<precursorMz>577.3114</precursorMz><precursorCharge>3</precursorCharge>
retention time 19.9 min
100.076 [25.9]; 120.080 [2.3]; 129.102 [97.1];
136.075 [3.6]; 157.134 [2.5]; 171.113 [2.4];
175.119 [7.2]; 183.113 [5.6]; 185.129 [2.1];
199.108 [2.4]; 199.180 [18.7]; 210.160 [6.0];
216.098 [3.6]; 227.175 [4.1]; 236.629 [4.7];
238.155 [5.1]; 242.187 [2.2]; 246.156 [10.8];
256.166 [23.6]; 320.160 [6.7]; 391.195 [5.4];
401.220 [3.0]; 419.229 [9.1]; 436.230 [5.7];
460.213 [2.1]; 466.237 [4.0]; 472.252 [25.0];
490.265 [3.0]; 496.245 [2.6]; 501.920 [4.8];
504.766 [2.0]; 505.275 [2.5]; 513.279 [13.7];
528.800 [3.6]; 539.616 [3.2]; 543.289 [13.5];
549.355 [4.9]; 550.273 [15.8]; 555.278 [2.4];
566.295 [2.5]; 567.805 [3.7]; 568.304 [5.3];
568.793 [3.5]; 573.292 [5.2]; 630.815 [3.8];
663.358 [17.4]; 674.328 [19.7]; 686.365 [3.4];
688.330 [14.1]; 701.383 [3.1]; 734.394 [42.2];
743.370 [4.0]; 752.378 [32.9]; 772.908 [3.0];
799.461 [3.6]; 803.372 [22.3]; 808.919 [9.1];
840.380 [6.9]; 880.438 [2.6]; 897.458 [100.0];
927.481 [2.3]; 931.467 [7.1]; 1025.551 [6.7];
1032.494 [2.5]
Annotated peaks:
* 175.119 = y1 +R
* 246.156 = y2 +A
* 472.252 = y4 +PE
* 236.629 = y4++
* 543.289 = y5 +A
* 674.328 = y6 +M
* 803.372 = y7 +E
* 931.467 = y8 +K
* 466.237 = y8++
* 566.295 = y10++ +SL
* 630.815 = y11++ +E
* 688.330 = y12++ +D
* 752.378 = y13++ +K
* 501.920 = y13+++
* 808.919 = y14++ +L
* 539.616 = y14+++
* 227.175 = b2 +LL
* 686.365 = b6
* 799.461 = b7 +L
* 528.800 = b9++ +KE
* 743.370 = y13-H2O++
* 199.180 = a2
Sequences that fit: {"LLKDESLKEMAPEAR": "99%"}
Formula: C74H128N20O25S | Monoisotopic mass: 1728.9080 Da | Error: +2.5 ppm | Matched intensity: 32% | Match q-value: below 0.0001 | Organism: Akkermansia muciniphila | Observed mass: 1728.912 Da | Order not shown by the fragments: P12-E13

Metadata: Material from Akkermansia muciniphila ATCC BAA-835 was analysed. Recorded for this sample: strain: MucT (ATCC BAA-835); material: cells; medium: basal medium; treatment: vehicle control; time: 21 h. For digestion, trypsin was used. Acquisition: HCD on Orbitrap Exploris 480.